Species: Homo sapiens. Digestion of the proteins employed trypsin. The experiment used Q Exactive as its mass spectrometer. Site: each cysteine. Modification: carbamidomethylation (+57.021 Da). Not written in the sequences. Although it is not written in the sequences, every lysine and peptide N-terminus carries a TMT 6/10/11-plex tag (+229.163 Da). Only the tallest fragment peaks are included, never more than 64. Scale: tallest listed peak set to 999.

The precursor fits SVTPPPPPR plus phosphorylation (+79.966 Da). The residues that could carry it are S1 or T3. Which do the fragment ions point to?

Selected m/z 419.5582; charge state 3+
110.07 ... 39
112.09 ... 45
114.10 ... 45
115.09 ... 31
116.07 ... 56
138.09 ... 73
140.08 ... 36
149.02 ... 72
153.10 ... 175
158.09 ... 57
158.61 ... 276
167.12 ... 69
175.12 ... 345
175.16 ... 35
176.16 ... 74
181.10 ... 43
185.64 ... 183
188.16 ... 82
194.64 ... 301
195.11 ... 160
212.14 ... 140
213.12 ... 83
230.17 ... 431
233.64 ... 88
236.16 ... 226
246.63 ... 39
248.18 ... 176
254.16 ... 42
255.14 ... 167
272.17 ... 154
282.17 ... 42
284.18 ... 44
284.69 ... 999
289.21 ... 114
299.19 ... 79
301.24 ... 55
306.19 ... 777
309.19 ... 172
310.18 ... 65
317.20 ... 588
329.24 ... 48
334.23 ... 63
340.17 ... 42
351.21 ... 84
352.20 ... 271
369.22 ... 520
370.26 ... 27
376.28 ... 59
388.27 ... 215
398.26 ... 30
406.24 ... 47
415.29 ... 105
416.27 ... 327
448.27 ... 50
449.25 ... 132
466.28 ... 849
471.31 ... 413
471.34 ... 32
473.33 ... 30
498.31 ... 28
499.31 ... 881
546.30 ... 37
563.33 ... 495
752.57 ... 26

T3 carries the modification: SVT[Phospho]PPPPPR. Take b1 at 317.20 and b2 at 416.27: this evidence fits T3 and not S1.

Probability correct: 0.99
Ion assignments:
* 175.12 = y1
* 272.17 = y2
* 369.22 = y3
* 466.28 = y4
* 233.64 = y4++
* 563.33 = y5
* 282.17 = y5++
* 317.20 = b1
* 416.27 = b2
* 158.09 = y1-NH3
* 254.16 = y2-H2O
* 255.14 = y2-NH3
* 351.21 = y3-H2O
* 352.20 = y3-NH3
* 448.27 = y4-H2O
* 449.25 = y4-NH3
* 546.30 = y5-NH3
* 398.26 = b2-H2O
* 499.31 = b3-H3PO4
* 289.21 = a1
* 388.27 = a2
* 167.12 = PP-CO internal
* 195.11 = PP internal
* 112.09 = imm(R-NH3)
* 230.17 = cleaved tag